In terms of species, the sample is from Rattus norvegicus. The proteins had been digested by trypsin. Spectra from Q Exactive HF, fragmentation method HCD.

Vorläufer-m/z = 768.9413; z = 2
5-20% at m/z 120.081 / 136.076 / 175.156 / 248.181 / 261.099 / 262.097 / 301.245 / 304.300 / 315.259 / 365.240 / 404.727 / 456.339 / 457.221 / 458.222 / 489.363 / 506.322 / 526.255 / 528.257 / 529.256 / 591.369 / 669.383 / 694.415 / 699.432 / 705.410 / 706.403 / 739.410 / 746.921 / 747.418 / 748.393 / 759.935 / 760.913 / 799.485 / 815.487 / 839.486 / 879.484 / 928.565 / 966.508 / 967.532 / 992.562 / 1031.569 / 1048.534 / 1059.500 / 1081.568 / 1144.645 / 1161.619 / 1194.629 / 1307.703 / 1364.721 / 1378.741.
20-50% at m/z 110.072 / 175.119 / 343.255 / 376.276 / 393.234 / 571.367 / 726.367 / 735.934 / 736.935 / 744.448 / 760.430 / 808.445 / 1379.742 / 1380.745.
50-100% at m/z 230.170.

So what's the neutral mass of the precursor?
(m/z − 1.00728) × 2 = 1535.868 Da.

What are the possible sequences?
[+229.1629]-LLDC[+57.0215]STEIK[+229.1629] - 99%

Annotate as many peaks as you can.
376.276 y1 +K[+229.1629], 489.363 y2 +I, 966.508 y6, 1194.629 y8 +LD, 343.255 b1 +[+229.1629]-L, 456.339 b2 +L, 571.367 b3 +D, 315.259 a1, 759.935 precursor-H2O++, 760.430 precursor-NH3++, 230.170 tag ion